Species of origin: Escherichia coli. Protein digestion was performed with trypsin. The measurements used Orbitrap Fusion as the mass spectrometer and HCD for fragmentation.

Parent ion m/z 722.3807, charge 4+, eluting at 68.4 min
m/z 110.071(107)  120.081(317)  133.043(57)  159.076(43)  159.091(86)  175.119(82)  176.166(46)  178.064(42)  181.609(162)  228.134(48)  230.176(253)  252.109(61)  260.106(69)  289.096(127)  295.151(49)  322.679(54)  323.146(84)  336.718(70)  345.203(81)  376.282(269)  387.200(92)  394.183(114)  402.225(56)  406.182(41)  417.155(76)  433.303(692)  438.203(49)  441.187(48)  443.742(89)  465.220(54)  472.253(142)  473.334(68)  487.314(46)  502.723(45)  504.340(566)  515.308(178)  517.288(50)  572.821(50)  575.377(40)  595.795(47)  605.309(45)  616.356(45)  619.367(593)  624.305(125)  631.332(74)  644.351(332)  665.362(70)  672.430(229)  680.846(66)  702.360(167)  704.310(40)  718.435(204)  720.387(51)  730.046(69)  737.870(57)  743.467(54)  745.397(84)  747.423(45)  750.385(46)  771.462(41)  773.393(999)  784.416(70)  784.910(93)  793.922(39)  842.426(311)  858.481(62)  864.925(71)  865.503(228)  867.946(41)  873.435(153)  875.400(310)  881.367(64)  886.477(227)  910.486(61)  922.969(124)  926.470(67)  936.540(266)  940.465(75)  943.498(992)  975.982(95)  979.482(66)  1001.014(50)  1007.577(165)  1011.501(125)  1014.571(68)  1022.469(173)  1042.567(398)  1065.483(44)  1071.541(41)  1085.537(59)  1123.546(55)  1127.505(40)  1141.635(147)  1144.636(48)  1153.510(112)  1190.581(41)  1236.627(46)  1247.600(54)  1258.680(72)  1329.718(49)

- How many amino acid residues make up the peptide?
  It contains 24 residues.

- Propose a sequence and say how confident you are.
    [TMT6plex]-DGLEEIGVVC[Carbamidomethyl]QQAGGHAAFVDAGK[TMT6plex]: 0.99

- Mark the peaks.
  imm. H (110.07); imm. F (120.08); imm. C(cam) (133.04); internal GGH (252.11); internal VC[Carbamidomethyl] (260.11); internal C[Carbamidomethyl]Q (289.10); internal AGGH (323.15); b1 (345.20); y1 (376.28); b2 (402.23); internal C[Carbamidomethyl]QQ (417.16); y2 (433.30); a3 (487.31); y3 (504.34); b3 (515.31); y9 2+ (572.82); a4 (616.36); y4 (619.37); b4 (644.35); y12 2+ (665.36); y5 (718.44); y13-H2O 2+ (720.39); a5 (745.40); b5 (773.39); y14-H2O 2+ (784.42); y14-NH3 2+ (784.91); a6 (858.48); y15-NH3 2+ (864.93); y6 (865.50); y15 2+ (873.44); b6 (886.48); y16 2+ (922.97); y7 (936.54); b16 2+ (940.47); b7 (943.50); b17 2+ (975.98); y18 2+ (1001.01); y8 (1007.58); b18 2+ (1011.50); a8 (1014.57); b8 (1042.57); b9 (1141.64); y9 (1144.64); b23-NH3 2+ (1247.60); y11 (1258.68); y12 (1329.72)

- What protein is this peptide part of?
  Tryptophanase (tnaA, Q8XB34), residues 343 to 366.

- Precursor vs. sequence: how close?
  With a calculated m/z of 722.3760, the error comes to +6.6 ppm.

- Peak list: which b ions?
  b1, b2, b3, b4, b5, b6, b7, b8, b9, b16, b17 and b18.

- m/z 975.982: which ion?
  m/z 975.982 is b17 2+: the first 17 residues (DGLEEIGVVCQQAGGHA), charge 2+.